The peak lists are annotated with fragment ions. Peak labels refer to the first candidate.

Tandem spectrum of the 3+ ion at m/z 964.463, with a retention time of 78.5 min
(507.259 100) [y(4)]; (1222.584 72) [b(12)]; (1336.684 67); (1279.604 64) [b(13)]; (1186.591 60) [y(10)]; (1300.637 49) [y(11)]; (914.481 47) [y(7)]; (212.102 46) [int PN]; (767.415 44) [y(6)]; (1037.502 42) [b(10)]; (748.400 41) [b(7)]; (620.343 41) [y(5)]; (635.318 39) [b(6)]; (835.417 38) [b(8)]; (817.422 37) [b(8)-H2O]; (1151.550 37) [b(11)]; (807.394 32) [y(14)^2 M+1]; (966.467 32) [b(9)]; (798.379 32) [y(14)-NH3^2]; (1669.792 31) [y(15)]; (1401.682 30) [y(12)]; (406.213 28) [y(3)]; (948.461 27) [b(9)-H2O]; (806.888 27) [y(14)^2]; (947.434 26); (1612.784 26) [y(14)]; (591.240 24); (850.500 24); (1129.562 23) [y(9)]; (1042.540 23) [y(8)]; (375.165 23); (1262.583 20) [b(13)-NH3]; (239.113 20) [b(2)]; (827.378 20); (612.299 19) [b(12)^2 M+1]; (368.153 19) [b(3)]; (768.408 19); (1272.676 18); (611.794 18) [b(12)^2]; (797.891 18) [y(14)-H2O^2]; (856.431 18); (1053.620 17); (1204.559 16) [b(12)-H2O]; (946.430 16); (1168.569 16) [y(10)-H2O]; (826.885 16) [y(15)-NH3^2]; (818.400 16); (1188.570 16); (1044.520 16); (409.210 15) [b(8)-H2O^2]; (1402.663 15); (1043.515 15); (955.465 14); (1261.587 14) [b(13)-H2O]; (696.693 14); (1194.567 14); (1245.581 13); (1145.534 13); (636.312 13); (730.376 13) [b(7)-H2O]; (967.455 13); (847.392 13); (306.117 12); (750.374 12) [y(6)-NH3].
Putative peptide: HTEPGILSMANAGPNTNGSQFFITC[Carbamidomethyl]VK
Certainty: 0.99
Chemical formula: C125H195N35O40S2
Backbone bonds with an ion: 20 of 26
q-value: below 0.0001
Organism: Nasonia vitripennis

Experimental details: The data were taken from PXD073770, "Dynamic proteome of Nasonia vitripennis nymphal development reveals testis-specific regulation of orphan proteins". The material is from Nasonia vitripennis. Proteins were subjected to digestion with trypsin. The instrument used was Q Exactive HF.